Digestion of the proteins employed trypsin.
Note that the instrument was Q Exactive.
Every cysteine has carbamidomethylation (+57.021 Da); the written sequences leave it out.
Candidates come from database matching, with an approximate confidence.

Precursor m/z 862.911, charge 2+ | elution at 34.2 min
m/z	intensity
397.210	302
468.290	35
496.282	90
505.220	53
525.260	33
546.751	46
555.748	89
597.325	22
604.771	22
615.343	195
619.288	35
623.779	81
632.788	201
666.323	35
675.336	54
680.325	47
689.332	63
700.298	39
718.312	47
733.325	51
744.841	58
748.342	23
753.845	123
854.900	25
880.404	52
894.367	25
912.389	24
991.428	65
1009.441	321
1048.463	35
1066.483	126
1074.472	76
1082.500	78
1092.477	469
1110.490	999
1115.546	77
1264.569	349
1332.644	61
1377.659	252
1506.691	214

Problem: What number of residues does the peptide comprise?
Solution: The peptide is 16 residues long.

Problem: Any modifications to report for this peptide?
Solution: No.

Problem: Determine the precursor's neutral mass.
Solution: Take the m/z, subtract 1.00728, multiply what remains by 2, and you get 1723.807 Da.

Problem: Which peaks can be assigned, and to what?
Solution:
397.210 → internal PGIE
496.282 → internal PGIEV
505.220 → b9^2
546.751 → b10-H2O^2
555.748 → b10^2
597.325 → y6-H2O
615.343 → y6
619.288 → b6
623.779 → b12-H2O^2
632.788 → b12^2
680.325 → b13-H2O^2
689.332 → b13^2
718.312 → internal PENFET
733.325 → b7
744.841 → b14-H2O^2
753.845 → b14^2
880.404 → b8
991.428 → b9-H2O
1009.441 → b9
1082.500 → a10
1092.477 → b10-H2O
1110.490 → b10
1264.569 → b12
1332.644 → y12
1377.659 → b13
1506.691 → b14

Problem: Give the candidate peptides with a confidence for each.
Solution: TPGHPENFETPGIEVT, probability 99%